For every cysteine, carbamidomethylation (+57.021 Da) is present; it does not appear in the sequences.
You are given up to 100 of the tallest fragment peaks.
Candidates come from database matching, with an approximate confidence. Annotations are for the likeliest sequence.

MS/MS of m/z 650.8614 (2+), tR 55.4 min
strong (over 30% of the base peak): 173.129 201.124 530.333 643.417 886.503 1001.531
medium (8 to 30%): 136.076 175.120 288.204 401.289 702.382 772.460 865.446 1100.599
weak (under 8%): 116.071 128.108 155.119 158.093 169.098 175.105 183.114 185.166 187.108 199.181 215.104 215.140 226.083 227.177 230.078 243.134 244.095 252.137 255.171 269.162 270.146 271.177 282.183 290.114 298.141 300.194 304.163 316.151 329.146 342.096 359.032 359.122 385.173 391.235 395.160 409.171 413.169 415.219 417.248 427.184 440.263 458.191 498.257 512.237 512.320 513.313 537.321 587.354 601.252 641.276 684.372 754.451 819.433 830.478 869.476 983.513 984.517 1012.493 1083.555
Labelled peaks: 175.120: y1, 288.204: y2, 401.289: y3, 530.333: y4, 643.417: y5, 772.460: y6, 886.503: y7, 1001.531: y8, 1100.599: y9, 201.124: b2, 300.194: b3, 415.219: b4, 158.093: y1-17, 271.177: y2-17, 512.320: y4-18, 754.451: y6-18, 869.476: y7-17, 983.513: y8-18, 183.114: b2-18, 282.183: b3-18, 512.237: b5-17, 641.276: b6-17, 173.129: a2, 187.108: VD-28 internal, 199.181: LL-28 internal, 215.104: VD internal, 215.140: EI-28 internal, 226.083: NE-18 internal, 227.177: LL internal, 230.078: DN internal, 243.134: EI internal, 244.095: NE internal, 329.146: VDN internal, 359.122: DNE internal, 458.191: VDNE internal
Peptide: SLVDNEIELLR, probability 99%
PTMs: none
Precursor mass error: +3.7 ppm
Intensity explained: 78%
Source protein: Transforming growth factor beta activator LRRC32 (LRRC32, Q14392)
Position in protein: 449-459
Species: Homo sapiens
Measured neutral mass: 1299.708 Da
Order not fixed by the main ion series: S1-L2

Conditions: Organism of origin: Homo sapiens. Precursors were fragmented using HCD.